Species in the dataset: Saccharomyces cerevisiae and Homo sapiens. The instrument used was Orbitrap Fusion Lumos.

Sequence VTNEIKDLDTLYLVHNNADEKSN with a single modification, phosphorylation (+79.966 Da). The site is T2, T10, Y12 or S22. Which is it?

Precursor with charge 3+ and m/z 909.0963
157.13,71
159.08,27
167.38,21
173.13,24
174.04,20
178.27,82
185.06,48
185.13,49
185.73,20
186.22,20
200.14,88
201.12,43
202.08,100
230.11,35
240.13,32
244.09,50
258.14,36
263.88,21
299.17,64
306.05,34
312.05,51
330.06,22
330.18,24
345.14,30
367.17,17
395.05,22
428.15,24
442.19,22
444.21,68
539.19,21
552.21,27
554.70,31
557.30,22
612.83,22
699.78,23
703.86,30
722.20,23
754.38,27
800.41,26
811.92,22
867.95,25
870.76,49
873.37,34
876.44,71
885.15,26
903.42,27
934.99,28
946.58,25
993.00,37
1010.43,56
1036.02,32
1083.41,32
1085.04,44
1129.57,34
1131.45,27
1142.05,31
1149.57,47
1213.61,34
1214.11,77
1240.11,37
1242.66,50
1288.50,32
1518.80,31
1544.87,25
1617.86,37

Looking at b20^2 at 1149.57, b21^2 at 1213.61 and b14 at 1617.86, the match is with S22, not with Y12. ion(s): b20^2 at 1149.57, b11 at 1242.66 and b14 at 1617.86 | fits: S22 | does not fit: T10. A fit to b4 at 444.21, b20^2 at 1149.57 and b11 at 1242.66 is obtained with S22 and not with T2. It is on S22, making the peptide VTNEIKDLDTLYLVHNNADEKS(ph)N.

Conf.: 99%
Ions assigned: 173.13 a2; 201.12 b2; 202.08 y2-H3PO4; 230.11 y4-H3PO4^2; 240.13 internal EK-H2O; 244.09 internal NE; 258.14 internal EK; 330.18 y3-H3PO4; 345.14 internal TNE; 428.15 y3; 444.21 b4; 539.19 y4-H2O; 554.70 y9^2; 557.30 b5; 612.83 b11-H2O^2; 800.41 b7; 873.37 y8-H3PO4; 876.44 p-H3PO4^3; 903.42 p-NH3^3; 934.99 b16^2; 1010.43 y9-H3PO4; 1036.02 y18-H3PO4^2; 1085.04 b19^2; 1129.57 b10; 1149.57 b20^2; 1213.61 b21^2; 1214.11 b21^2 M+1; 1242.66 b11; 1518.80 b13; 1617.86 b14